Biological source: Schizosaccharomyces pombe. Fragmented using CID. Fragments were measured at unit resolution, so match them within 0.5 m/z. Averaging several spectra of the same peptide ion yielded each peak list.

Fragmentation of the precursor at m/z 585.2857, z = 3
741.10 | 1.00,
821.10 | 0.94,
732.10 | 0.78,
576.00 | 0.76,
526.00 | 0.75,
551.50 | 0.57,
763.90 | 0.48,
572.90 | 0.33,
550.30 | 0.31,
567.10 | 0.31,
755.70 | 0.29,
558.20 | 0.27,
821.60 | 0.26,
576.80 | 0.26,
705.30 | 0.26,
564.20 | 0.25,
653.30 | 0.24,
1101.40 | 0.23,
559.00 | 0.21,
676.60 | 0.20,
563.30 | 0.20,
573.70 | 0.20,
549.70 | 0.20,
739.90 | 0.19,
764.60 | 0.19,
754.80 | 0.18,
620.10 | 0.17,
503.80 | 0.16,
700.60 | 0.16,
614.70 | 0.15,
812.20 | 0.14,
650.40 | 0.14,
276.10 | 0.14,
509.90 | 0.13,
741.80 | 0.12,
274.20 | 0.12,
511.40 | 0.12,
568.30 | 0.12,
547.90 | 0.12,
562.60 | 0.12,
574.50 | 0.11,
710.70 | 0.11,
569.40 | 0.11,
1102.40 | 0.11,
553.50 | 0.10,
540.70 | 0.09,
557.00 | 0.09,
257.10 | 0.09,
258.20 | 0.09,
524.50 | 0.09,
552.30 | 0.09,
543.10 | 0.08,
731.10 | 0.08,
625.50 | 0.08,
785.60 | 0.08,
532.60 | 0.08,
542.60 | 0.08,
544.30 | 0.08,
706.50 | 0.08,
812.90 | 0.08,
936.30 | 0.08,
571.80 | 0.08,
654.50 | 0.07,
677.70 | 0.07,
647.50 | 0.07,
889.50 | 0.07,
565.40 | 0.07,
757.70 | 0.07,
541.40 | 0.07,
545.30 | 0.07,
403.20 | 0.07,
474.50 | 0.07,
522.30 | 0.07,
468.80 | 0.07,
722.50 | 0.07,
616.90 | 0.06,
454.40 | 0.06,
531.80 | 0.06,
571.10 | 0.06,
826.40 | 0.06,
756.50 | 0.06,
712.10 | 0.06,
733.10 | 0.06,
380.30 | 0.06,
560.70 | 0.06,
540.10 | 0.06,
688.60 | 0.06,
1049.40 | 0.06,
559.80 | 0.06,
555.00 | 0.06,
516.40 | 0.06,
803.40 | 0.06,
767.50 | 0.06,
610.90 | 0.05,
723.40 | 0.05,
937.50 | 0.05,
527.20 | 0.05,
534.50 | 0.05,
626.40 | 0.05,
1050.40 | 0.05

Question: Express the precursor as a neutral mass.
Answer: 1752.835 Da, i.e. (m/z − 1.00728) × 3.

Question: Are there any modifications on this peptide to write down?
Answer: Yes, it is modified: carbamidomethylation on C2.

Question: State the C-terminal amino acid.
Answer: Lysine, symbol K.

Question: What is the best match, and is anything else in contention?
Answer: LC(+57.02)ELHPDAINSLDEK
Chance of being right: 0.99

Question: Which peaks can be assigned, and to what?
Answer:
274.20  b2
276.10  y2
403.20  b3
468.80  b8^2
547.90  y14^3
551.50  y10^2
620.10  y11^2
653.30  b5
676.60  y12^2
705.30  y6
739.90  b13^2
741.10  y13^2
821.10  y14^2
889.50  y8
936.30  b8
1049.40  b9
1101.40  y10
1102.40  y10 13C